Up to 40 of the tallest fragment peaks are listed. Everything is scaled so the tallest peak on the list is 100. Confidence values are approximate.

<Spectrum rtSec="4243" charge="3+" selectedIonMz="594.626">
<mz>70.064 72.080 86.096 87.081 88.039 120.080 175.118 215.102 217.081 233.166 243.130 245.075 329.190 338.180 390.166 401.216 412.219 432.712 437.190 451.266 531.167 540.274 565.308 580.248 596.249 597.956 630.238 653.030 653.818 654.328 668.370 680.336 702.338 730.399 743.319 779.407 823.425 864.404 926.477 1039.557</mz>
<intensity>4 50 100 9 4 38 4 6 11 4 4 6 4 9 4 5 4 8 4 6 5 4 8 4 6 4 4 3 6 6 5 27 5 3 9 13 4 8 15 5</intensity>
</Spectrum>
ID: DEGNDVLLFVDNIYR [99%]
Elemental formula: C79H120N20O27 | Intensity explained: 75% | Cleavages seen: 11 of 14 | From protein: ATP synthase subunit beta (atpD, A0ABR6V699) | Neutral mass: 1780.856 Da | Stretches of unproven order: D1-E2, G3-D5
Marked peaks: 175.118 is y1+, 338.180 is y2+, 451.266 is y3+, 565.308 is y4+, 680.336 is y5+, 779.407 is y6+, 926.477 is y7+, 1039.557 is y8+, 245.075 is b2+, 531.167 is b5+, 630.238 is b6+, 743.319 is b7+, 88.039 is a1+, 217.081 is a2+, 215.102 is internal DV, 72.080 is immonium V, 86.096 is immonium L/I, 120.080 is immonium F

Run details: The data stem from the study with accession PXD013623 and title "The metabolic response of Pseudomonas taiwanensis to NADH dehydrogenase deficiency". Derived from Pseudomonas taiwanensis. Experimental condition: strain: VLB120; material: cells. Digest: trypsin. Data were collected on 6550 iFunnel Q-TOF LC/MS.